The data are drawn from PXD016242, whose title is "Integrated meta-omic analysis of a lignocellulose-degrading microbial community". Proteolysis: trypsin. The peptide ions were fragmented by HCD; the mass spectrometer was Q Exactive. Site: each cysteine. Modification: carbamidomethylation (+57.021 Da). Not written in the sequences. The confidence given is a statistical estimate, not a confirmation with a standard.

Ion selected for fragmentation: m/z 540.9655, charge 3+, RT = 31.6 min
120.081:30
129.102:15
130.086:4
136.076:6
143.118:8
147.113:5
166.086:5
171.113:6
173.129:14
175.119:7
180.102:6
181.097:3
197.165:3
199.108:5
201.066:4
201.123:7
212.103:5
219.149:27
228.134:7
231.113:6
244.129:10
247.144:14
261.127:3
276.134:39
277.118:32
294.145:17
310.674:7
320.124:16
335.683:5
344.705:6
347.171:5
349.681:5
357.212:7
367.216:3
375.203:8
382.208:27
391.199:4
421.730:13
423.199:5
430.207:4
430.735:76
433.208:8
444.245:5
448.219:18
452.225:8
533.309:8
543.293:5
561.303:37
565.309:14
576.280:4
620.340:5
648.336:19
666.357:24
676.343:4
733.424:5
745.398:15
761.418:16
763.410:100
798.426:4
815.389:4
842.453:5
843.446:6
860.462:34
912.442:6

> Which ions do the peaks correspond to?
* 175.119 = y1 +R
* 452.225 = y3 +NY
* 565.309 = y4 +I
* 666.357 = y5 +T
* 763.410 = y6 +P
* 382.208 = y6 2+
* 860.462 = y7 +P
* 430.735 = y7 2+
* 201.123 = b2 +SI
* 444.245 = b4 +KD
* 648.336 = b6 +GF
* 761.418 = b7 +L
* 745.398 = y6-H2O
* 842.453 = y7-H2O
* 421.730 = y7-H2O 2+
* 173.129 = a2
* 620.340 = a6
* 733.424 = a7
* 171.113 = internal-PT-CO
* 181.097 = internal-PT-H2O
* 199.108 = internal-PT
* 228.134 = internal-IN
* 244.129 = internal-KD
* 320.124 = internal-DGF
* 357.212 = internal-IKD
* 391.199 = internal-INY
* 433.208 = internal-DGFL
* 448.219 = internal-KDGF
* 120.081 = Imm-F
* 136.076 = Imm-Y

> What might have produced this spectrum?
SIKDGFLPPTINYR (99%)

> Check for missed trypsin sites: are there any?
Uncut after K3; total 1.

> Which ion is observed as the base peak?
m/z 763.410 is labelled y6, which refers to the last 6 residues (PTINYR), charge 1+.

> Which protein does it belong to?
3-oxoacyl-[acyl-carrier-protein] synthase 2 (Cthe_0932, A3DDY7, Acetivibrio thermocellus), residues 355 to 368.

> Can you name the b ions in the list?
b2, b4, b6 and b7.